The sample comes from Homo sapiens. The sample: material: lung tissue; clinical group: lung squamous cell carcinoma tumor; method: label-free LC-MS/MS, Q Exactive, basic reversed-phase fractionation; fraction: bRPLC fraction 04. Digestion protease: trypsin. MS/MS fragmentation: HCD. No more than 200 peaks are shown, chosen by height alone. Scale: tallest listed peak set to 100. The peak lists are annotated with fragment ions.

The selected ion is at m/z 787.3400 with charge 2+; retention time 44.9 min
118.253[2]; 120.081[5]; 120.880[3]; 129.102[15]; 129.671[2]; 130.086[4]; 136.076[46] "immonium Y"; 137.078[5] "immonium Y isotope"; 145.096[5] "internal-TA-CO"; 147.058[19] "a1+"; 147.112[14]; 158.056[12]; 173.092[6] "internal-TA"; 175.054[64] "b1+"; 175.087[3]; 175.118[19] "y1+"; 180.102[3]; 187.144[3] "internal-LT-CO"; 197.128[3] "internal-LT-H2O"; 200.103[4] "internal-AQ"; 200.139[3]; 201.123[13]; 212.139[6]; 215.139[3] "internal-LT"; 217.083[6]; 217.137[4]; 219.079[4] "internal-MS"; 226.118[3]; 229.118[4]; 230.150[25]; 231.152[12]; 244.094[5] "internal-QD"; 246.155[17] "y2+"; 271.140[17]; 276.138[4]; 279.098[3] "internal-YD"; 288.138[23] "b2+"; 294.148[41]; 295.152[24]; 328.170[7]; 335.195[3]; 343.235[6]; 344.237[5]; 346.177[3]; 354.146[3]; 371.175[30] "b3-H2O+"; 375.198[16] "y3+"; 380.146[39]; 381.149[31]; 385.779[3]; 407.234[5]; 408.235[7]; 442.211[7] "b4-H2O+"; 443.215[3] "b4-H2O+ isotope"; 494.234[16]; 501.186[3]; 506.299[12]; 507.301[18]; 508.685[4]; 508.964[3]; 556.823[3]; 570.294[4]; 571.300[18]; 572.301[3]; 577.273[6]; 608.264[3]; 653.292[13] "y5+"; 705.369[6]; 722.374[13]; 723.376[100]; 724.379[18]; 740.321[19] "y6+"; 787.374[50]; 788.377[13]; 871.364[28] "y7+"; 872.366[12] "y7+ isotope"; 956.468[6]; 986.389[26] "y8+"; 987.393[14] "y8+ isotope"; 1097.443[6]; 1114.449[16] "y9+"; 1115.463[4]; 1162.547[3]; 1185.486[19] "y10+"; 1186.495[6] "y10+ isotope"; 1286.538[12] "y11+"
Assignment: (carb)-MLTAQDMSYDEAR
Confidence: good, 90%
Calculated mass: 1572.6548 Da; Error: +6.7 ppm; Matched intensity: 41%; Backbone bonds with an ion: 11 of 12; Protein match: Spectrin beta chain, non-erythrocytic 1 (SPTBN1, Q01082); Location: 1295-1307; Taxon: Homo sapiens; Neutral mass: 1572.665 Da; Order not shown by the fragments: Y9-D10